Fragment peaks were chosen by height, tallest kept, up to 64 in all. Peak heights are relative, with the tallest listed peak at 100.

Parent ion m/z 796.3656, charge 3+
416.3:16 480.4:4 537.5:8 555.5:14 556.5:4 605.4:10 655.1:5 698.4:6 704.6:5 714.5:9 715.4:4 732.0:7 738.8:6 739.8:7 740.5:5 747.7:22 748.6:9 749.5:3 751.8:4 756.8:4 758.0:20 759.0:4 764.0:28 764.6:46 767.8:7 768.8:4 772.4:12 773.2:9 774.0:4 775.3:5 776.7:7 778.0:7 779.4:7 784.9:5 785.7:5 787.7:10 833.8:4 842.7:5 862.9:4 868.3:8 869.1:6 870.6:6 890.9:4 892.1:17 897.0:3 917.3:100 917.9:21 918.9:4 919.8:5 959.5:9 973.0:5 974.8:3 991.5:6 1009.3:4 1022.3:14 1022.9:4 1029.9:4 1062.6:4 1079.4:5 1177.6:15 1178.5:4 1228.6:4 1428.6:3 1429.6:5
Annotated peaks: y17++ 917.3; b16-H3PO4++ 758.0; b18++ 892.1; y19++ 1022.3; b6 555.5; y5 605.4; y9 959.5; b15-H3PO4++ 714.5; y17-H3PO4++ or y16++ 868.3; b6-H2O 537.5; y6 704.6; b6 isotope 556.5; y9++ 480.4; b14 1428.6
Candidate: VSSAPIPC(+57.02)PS(+79.97)PSPAPSAVPS(+79.97)PPK
Confidence: 65%
Not ruled out: VSSAPIPC(+57.02)PSPS(+79.97)PAPSAVPS(+79.97)PPK (35%)
Localization is not certain.
Neutral mass: 2386.075 Da

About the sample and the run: Sample organism: Mus musculus. Recorded for this sample: material: heart; extract: phosphopeptide enrichment (Fe-IMAC); method: LTQ Orbitrap Velos, CID ion trap MS/MS. Proteins were cut into peptides with trypsin. Fragmentation was done with CID. Fragments were measured at unit resolution, so match them within 0.5 m/z.